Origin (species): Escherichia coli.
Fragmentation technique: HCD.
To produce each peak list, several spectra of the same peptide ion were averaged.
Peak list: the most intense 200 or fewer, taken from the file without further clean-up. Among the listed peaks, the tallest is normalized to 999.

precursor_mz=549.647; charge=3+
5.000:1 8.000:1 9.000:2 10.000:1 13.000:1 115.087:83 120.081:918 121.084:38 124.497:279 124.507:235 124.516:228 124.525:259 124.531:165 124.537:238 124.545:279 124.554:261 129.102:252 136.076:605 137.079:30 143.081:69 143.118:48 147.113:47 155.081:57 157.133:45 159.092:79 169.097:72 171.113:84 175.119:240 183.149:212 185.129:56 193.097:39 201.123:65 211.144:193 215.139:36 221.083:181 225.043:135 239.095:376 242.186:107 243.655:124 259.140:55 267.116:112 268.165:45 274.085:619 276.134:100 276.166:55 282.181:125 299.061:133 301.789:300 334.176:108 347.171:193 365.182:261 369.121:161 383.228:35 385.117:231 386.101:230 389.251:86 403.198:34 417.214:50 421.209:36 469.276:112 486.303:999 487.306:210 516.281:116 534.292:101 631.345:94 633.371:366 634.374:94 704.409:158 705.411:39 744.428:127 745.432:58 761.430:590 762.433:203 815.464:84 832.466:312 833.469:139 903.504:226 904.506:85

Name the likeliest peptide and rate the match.
LGYVTPLAAGAFPLTR
Reliability: 99%
Alternative assignments: none in contention

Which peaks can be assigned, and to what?
175.119 y1, 276.166 y2, 389.251 y3, 486.303 y4, 243.655 y4++, 633.371 y5, 704.409 y6, 761.430 y7, 832.466 y8, 903.504 y9, 171.113 b2, 334.176 b3, 534.292 b5, 631.345 b6, 744.428 b7, 815.464 b8, 259.140 y2-NH3, 469.276 y4-NH3, 516.281 b5-H2O, 143.118 a2, 115.087 internal AA-CO, 143.081 internal AA, 157.133 internal LA-CO, 183.149 internal PL-CO, 185.129 internal LA, 201.123 internal VT, 211.144 internal PL, 215.139 internal LT, 276.134 internal GAF, 282.181 internal PLA, 347.171 internal AGAF, 383.228 internal TPLA, 421.209 internal GYVT, 120.081 Imm-F, 136.076 Imm-Y, 121.084 Imm-F M+1, 137.079 Imm-Y M+1, 487.306 y4 M+1, 634.374 y5 M+1, 705.411 y6 M+1, 745.432 b7 M+1, 762.433 y7 M+1, 833.469 y8 M+1, 904.506 y9 M+1